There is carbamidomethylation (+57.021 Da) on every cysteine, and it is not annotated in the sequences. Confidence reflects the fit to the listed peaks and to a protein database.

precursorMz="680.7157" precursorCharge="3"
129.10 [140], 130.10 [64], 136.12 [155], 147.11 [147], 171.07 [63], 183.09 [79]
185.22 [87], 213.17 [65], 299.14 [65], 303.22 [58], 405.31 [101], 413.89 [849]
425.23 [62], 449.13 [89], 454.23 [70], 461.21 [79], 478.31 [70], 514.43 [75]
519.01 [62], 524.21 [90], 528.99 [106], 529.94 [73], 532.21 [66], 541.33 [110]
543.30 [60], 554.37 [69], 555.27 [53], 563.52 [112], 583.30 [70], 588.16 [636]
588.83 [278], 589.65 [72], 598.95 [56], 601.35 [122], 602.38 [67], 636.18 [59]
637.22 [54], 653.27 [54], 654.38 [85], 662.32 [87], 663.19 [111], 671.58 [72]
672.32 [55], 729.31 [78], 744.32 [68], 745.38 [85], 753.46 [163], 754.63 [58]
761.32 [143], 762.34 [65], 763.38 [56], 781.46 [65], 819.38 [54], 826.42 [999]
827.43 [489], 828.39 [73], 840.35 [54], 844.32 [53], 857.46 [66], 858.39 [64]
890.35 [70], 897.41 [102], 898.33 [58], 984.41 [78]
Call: VLKIEAVSDTSAPQAQVGVK, probability 0.99
Modified residues: none
Calculated mass: 2039.1263 Da
Error: -0.5 ppm
Protein match: RNA polymerase II-associated protein 3 (Rpap3, Q9D706)
Organism: Mus musculus
Order not fixed by the main ion series: V1-L2, E5-A6, S8-D9, P13-Q14, A15-V17, G18-V19
Assigned peaks: 129.10 -> y(1)-H2O; 147.11 -> y(1); 171.07 -> b(3)²⁺; 185.22 -> a(2); 213.17 -> b(2); 303.22 -> y(3); 413.89 -> y(8)²⁺; 454.23 -> b(4); 478.31 -> b(9)²⁺; 528.99 -> b(10)²⁺; 543.30 -> y(11)²⁺; 563.52 -> b(11)-H2O²⁺; 601.35 -> y(6); 654.38 -> b(6); 753.46 -> b(7); 754.63 -> b(7) 13C; 826.42 -> y(8); 827.43 -> y(8) 13C; 897.41 -> y(9); 898.33 -> y(9) 13C

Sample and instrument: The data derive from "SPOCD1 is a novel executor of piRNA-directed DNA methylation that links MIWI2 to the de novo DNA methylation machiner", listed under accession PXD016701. organism=Mus musculus. Sample details: material: foetal testis; time: embryonic day 16.5; genotype: Spocd1 HA-tagged (Spocd1HA/+); treatment: benzonase; extract: anti-HA immunoprecipitation. Peptides were produced with trypsin as the protease. MS2 spectra: HCD, acquired on Orbitrap Fusion Lumos. Fragment m/z values are accurate only to about 0.5.